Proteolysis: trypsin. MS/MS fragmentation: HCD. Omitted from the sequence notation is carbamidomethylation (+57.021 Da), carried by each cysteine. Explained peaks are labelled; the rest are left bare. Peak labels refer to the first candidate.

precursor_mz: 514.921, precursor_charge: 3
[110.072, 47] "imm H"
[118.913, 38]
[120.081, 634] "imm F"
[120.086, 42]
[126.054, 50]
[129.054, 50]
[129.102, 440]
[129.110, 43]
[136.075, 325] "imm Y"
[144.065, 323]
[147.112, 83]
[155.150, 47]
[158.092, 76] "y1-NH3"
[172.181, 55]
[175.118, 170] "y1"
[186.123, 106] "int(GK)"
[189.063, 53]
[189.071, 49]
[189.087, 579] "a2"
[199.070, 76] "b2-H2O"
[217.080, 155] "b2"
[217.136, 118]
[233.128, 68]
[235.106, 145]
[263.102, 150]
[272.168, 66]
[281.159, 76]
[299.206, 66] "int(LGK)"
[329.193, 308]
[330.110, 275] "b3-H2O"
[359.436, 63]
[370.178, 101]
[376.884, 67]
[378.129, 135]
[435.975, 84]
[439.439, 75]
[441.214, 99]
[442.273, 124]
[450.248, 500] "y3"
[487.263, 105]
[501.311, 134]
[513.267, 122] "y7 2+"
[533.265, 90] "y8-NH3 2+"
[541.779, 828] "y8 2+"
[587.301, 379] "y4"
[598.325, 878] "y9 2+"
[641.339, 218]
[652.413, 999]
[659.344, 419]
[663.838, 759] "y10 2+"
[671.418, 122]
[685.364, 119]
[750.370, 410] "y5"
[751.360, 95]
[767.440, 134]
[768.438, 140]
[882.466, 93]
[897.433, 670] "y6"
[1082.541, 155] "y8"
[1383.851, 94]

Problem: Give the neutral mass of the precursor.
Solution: Applying (m/z − 1.00728) × 3 yields 1541.741 Da.

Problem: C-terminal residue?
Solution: That is arginine (R).

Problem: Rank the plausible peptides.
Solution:
1. DTMLGKFYHFQR - 0.99

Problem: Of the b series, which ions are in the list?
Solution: b2.

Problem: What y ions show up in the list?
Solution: y1, y3, y4, y5, y6, y7, y8, y9 and y10.

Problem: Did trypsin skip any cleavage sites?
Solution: After K6; 1 in total.